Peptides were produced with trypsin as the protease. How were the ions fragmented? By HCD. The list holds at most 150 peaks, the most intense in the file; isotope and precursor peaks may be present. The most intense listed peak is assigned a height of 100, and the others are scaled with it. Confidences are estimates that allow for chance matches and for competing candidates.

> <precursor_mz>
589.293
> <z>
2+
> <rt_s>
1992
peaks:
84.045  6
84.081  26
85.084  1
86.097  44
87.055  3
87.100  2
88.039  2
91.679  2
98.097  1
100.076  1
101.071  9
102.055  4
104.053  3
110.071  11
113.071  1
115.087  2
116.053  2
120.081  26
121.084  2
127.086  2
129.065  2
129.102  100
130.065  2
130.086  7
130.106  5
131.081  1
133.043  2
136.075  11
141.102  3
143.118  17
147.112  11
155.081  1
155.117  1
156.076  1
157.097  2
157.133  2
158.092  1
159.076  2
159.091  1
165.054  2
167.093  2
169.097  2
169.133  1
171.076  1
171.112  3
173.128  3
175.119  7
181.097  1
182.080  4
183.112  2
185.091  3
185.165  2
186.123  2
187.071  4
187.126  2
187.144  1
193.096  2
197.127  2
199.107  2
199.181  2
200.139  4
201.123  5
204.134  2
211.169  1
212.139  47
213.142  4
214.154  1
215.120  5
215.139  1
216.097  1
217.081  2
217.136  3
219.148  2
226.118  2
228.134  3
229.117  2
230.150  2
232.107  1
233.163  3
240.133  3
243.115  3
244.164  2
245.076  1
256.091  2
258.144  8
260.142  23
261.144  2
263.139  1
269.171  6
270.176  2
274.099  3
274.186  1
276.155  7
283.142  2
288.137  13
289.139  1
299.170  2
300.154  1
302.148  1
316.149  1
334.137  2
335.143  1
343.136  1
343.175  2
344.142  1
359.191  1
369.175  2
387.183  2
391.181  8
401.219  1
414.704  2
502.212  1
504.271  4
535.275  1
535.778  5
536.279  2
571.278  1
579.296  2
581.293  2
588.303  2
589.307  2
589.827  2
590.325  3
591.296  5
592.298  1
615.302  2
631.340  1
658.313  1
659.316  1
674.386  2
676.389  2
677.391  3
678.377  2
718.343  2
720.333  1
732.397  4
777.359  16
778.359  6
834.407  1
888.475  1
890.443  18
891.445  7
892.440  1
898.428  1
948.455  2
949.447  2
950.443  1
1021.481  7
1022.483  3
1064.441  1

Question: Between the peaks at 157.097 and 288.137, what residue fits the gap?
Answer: The residue matching the gap of 131.040 is methionine (M), residue mass 131.040.

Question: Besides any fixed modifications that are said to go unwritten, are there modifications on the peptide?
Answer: Yes, the peptide is modified: carbamidomethylation on the N-terminus.

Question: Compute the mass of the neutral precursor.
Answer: Neutral mass: 1176.571 Da; formula: (m/z − 1.00728) × 2.

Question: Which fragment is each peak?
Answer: 147.11: y1, 276.16: y2, 391.18: y3, 591.30: y5, 720.33: y6, 777.36: y7, 890.44: y8, 1021.48: y9, 157.10: b1, 288.14: b2, 401.22: b3, 130.09: y1-17, 258.14: y2-18, 129.10: a1, 260.14: a2, 143.12: IG-28 internal, 159.08: GE-28 internal, 171.11: IG internal, 173.13: SI-28 internal, 183.11: SI-18 internal, 187.07: GE internal, 201.12: SI internal, 217.08: ES internal, 229.12: ID internal, 245.08: DE internal, 300.15: IGE internal, 316.15: SID internal, 387.18: IGES internal, 84.05: Imm-E-18, 84.08: Imm-K-17, 86.10: Imm-L/I, 88.04: Imm-D, 102.06: Imm-E, 104.05: Imm-M, 85.08: Imm-K-17 isotope, 87.10: Imm-L/I isotope, 130.11: a1 isotope, 261.14: a2 isotope, 289.14: b2 isotope, 592.30: y5 isotope, 778.36: y7 isotope, 891.45: y8 isotope, 1022.48: y9 isotope

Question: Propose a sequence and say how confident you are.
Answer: [Carbamidomethyl]-VMIGESIDEK 0.90

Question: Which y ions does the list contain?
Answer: y1, y2, y3, y5, y6, y7, y8 and y9.

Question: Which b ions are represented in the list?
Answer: b1, b2 and b3.